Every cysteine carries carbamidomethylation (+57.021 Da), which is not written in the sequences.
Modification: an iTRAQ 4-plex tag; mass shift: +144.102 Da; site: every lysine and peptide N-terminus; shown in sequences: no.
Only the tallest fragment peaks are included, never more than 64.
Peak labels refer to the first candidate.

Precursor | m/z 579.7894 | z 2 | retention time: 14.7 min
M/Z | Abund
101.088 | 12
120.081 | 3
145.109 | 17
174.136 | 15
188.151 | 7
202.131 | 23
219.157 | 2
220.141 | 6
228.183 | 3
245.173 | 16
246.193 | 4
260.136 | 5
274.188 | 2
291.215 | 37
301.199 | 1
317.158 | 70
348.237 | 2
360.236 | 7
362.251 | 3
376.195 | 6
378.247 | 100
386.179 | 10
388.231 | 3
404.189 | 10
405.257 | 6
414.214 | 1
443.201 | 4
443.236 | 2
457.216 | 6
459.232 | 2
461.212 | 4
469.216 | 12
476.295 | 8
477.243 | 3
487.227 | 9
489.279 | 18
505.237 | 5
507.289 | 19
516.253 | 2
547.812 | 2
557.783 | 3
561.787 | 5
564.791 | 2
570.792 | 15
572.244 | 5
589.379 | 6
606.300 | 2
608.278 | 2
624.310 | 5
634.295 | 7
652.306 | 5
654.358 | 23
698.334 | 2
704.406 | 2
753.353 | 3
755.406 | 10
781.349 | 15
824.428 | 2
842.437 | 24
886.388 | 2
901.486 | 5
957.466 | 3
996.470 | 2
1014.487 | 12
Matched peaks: 291.215 y1 +K | 378.247 y2 +S | 507.289 y3 +E | 654.358 y4 +F | 755.406 y5 +T | 842.437 y6 +S | 957.466 y7 +D | 202.131 b1 +G | 317.158 b2 +D | 404.189 b3 +S | 505.237 b4 +T | 652.306 b5 +F | 781.349 b6 +E | 274.188 y1-NH3 | 360.236 y2-H2O | 489.279 y3-H2O | 824.428 y6-H2O | 386.179 b3-H2O | 487.227 b4-H2O | 634.295 b5-H2O | 174.136 a1 | 376.195 a3 | 477.243 a4 | 624.310 a5 | 753.353 a6 | 570.792 precursor-H2O++ | 120.081 Imm-F | 145.109 cleaved tag
Assignment: GDSTFESK
Probability: 90%
Lower-ranked matches: none
PTMs: only the fixed ones
Monoisotopic mass: 1157.5808 Da
Share of listed intensity explained: 74%
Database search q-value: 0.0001
Protein match: Fibrinogen alpha chain (FGA, P02671)
Protein positions: 592-599
Organism: Homo sapiens
Neutral mass: 1157.564 Da
Stretches of unproven order: none

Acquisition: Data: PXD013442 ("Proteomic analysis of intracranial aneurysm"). The sample was sourced from Homo sapiens. Sample conditions: material: brain vessel tissue; groups in itraq mix: control and three intracranial aneurysm subgroups (pooled). Protease used: trypsin. Instrument: LTQ Orbitrap; fragmentation: HCD.